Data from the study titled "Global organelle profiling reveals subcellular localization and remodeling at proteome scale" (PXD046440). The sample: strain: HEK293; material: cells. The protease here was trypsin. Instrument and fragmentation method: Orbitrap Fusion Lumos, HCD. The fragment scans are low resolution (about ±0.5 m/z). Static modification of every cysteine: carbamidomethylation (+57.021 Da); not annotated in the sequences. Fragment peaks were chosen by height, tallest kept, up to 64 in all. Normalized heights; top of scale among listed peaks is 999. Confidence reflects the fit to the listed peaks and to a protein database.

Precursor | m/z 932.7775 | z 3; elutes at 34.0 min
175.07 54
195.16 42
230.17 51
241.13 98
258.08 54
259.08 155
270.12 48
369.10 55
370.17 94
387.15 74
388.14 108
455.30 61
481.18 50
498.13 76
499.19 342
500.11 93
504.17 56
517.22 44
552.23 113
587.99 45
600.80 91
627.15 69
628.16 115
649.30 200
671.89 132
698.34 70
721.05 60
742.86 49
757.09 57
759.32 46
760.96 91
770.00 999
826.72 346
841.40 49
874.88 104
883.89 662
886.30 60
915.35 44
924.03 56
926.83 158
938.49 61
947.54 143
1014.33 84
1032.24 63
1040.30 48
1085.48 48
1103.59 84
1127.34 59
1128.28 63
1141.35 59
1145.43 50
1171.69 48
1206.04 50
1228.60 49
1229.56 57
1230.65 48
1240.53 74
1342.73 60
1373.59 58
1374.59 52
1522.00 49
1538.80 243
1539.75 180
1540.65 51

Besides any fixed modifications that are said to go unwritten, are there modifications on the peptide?
None.

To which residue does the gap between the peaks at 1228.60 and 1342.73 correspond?
Observed 114.13, residue mass 114.04, matched to asparagine (N).

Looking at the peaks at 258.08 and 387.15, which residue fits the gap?
For a gap of 129.07, the match is glutamate (E), with residue mass 129.04.

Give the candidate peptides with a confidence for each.
QEEEEEEELLPVNGSQEEAKPQVR, 0.99

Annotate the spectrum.
770.00,y14²⁺
826.72,y15²⁺
499.19,y4
1538.80,y14
1539.75,y14 iso1
926.83,p-H2O³⁺
947.54,y17²⁺
671.89,y12²⁺
628.16,b5-NH3
241.13,b2-NH3
370.17,b3-NH3
500.11,y4 iso1
760.96,y14-H2O²⁺ or y20³⁺
1014.33,b8-H2O
498.13,b4-H2O
387.15,b3
1240.53,b10-H2O
698.34,y6
1032.24,b8
886.30,b7-NH3
1342.73,y12
369.10,b3-H2O
175.07,y1
258.08,b2
230.17,a2
1145.43,b9
1228.60,y11
1171.69,y10
1085.48,b19²⁺